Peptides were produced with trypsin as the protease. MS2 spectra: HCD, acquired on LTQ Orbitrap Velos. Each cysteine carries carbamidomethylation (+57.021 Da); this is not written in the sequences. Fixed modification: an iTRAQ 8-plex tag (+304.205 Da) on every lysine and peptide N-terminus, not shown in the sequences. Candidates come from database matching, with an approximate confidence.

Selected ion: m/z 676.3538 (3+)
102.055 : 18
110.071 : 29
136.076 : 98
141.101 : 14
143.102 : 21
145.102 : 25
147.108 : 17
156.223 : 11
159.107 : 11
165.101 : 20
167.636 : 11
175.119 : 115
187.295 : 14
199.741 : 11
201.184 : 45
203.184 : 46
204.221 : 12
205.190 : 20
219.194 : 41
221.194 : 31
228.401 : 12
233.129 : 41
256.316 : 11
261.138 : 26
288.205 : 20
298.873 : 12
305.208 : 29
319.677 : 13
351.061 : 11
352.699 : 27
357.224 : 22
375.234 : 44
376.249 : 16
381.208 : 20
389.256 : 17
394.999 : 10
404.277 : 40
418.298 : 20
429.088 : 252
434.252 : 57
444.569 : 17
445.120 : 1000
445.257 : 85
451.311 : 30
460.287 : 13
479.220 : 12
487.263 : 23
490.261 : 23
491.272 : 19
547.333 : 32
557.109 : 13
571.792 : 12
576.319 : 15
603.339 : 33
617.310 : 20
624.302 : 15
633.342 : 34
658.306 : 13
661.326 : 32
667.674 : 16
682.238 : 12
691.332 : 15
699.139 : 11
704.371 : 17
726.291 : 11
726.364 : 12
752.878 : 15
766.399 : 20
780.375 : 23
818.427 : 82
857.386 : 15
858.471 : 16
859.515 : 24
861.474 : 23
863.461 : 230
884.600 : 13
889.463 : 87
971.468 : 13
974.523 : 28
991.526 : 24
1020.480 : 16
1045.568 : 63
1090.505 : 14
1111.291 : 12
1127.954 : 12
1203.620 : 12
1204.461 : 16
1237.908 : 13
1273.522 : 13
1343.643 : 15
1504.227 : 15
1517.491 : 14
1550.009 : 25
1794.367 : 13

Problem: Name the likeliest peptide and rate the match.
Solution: VGDGAGGAFQPYLDSLR
How sure: 99%
Next best: none found

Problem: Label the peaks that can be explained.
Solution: 863.46 y7 | 175.12 y1 | 136.08 imm Y | 889.46 b8 | 818.43 b7 | 375.23 y3 | 404.28 b1 | 633.34 b4 | 603.34 y5 | 305.21 tag ion | 974.52 y8-NH3 | 991.53 y8 | 487.26 y8-H2O^2 | 490.26 y4 | 861.47 a8 | 357.22 y3-H2O | 288.21 y2 | 766.40 y6 | 704.37 b5 | 576.32 b3 | 726.36 y14^2